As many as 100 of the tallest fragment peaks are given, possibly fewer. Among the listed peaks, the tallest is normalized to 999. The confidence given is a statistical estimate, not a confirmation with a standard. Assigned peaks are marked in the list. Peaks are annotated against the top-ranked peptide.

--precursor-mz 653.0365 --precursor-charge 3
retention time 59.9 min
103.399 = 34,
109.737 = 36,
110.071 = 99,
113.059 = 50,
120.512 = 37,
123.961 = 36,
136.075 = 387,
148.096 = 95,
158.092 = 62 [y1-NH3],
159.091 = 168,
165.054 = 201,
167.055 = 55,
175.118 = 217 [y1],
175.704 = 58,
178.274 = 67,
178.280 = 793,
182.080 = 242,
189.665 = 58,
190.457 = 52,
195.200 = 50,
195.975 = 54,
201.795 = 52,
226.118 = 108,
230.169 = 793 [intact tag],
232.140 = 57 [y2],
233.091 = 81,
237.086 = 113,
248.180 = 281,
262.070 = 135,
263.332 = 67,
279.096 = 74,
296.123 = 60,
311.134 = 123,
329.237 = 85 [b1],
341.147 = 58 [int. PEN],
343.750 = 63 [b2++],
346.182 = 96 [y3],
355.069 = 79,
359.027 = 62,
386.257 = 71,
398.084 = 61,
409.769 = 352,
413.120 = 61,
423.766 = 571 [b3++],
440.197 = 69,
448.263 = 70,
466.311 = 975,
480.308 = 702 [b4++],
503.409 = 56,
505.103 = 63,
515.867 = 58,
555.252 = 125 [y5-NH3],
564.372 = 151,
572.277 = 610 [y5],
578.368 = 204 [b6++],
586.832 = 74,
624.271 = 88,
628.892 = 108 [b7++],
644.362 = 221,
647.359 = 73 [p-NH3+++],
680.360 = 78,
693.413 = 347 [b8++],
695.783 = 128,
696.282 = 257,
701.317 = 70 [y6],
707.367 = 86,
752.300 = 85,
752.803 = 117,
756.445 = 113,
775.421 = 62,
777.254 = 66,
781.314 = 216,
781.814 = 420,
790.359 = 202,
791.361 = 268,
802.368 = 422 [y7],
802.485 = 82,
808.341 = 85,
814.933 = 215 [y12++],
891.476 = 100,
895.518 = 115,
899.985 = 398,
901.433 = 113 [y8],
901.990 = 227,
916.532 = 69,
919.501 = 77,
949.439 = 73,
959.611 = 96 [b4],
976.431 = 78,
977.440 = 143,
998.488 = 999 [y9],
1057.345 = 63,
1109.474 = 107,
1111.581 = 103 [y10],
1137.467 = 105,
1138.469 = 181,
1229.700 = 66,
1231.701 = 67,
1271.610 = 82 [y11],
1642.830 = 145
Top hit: [+229.1629]-VK[+229.1629]C[+57.0215]LPVTEPENGR [secure]
Modifications: a TMT 6/10/11-plex tag on the N-terminus, a TMT 6/10/11-plex tag on K2 and carbamidomethylation on C3 | Error: +0.4 ppm | Share of listed intensity explained: 37% | Termini: one end was not made by the enzyme

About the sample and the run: Species listed for the study: Canis lupus familiaris and Angiostrongylus vasorum. Recorded for this sample: material: serum; health: healthy; tmt channels: Angiostrongylus vasorum ESP-treated and PBS control, 5 dogs each; extract: post-polymer N-terminal peptides (TAILS). The digesting enzyme was trypsin. MS instrument: Orbitrap Fusion Lumos | fragmentation: HCD.